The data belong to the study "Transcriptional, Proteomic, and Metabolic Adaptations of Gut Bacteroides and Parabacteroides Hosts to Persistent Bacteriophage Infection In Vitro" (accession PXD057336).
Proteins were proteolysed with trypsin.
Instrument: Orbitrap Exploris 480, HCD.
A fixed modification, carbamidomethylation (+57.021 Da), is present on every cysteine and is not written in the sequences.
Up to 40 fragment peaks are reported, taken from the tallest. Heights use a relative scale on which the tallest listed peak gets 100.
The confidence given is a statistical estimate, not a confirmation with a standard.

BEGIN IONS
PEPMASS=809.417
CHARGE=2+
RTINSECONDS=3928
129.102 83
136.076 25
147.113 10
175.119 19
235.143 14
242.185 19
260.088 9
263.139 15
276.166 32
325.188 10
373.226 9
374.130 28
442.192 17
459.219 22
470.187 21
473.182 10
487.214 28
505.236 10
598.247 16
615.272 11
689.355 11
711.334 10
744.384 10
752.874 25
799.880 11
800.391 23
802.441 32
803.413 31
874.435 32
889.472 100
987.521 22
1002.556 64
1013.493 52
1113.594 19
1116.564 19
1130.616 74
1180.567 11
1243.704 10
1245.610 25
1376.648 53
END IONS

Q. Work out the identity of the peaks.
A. 175.119 (y1 +R), 276.166 (y2 +T), 505.236 (y4 +ND), 689.355 (y6 +AI), 874.435 (y8 +AN), 987.521 (y9 +L), 1116.564 (y10 +E), 1245.610 (y11 +E), 1376.648 (y12 +M), 752.874 (y13 2+ +K), 242.185 (b2 +IK), 373.226 (b3 +M), 1113.594 (b10)

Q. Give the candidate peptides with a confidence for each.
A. IKMEELANAINDTR, 0.99

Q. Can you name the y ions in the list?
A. y1, y2, y4, y6, y8, y9, y10, y11, y12 and y13.

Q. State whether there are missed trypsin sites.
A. 1, namely after K2.

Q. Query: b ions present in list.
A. b2, b3 and b10.